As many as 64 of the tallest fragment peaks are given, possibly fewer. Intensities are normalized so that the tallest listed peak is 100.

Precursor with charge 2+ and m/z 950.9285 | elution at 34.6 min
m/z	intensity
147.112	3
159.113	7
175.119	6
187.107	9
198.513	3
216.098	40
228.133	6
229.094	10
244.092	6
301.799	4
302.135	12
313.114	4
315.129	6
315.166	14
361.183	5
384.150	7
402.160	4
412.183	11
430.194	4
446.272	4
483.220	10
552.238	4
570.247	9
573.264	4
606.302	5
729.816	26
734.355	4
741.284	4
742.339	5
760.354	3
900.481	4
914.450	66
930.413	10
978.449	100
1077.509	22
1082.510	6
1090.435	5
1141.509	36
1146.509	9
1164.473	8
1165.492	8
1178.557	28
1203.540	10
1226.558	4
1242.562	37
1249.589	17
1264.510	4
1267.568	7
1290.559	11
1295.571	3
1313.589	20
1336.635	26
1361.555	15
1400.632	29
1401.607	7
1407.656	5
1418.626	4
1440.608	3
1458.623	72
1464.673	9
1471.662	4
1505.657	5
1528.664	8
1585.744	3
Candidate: SVDAGASATYPM(ox)QC(cam)SALR [0.98]
Modifications: oxidation on M12 and carbamidomethylation on C14 | Theoretical neutral mass: 1899.8455 Da | Precursor mass error: -1.6 ppm | Share of listed intensity explained: 62% | Backbone bonds with an ion: 13 of 17 | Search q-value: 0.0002 | Source protein: Eukaryotic translation initiation factor 5A (SMACR_01714, A0A8S9A1U8) | Residues: 16-33 | Organism: Sordaria macrospora | Precursor neutral mass: 1899.842 Da | Peptide ends: one end was not made by the enzyme | Residues the ladder does not order: S1-V2, P11-M12, S15-L17
Interpreted peaks: a2+ 159.11 | y1+ 175.12 | b2+ 187.11 | internal GAS 216.10 | internal DAG 244.09 | b3+ 302.14 | internal DAGA 315.13 | b5-H2O+ 412.18 | b5+ 430.19 | y4+ 446.27 | b6-H2O+ 483.22 | b7-H2O+ 570.25 | y5+ 606.30 | y6+ 734.36 | b9-H2O+ 742.34 | b9+ 760.35 | y8-CH4SO+ 914.45 | y8+ 978.45 | y9-CH4SO+ 1077.51 | y9+ 1141.51 | y10-CH4SO+ 1178.56 | y10+ 1242.56 | a13+ 1267.57 | b13+ 1295.57 | y11+ 1313.59 | y12-CH4SO+ 1336.64 | y12+ 1400.63 | y13+ 1471.66 | y14+ 1528.66

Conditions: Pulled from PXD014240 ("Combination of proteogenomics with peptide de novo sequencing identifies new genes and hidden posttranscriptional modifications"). The specimen is from Sordaria macrospora. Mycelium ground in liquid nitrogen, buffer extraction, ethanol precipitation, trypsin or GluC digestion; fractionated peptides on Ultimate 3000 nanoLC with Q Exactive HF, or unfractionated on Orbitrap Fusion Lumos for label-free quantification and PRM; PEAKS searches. Sample conditions: strain: R19027 (wild type); genotype: wild type; genome: PRJNA391581; material: mycelium; time: 7 days; medium: BMM liquid medium; method: trypsin digestion, pH 8. The protease used was trypsin.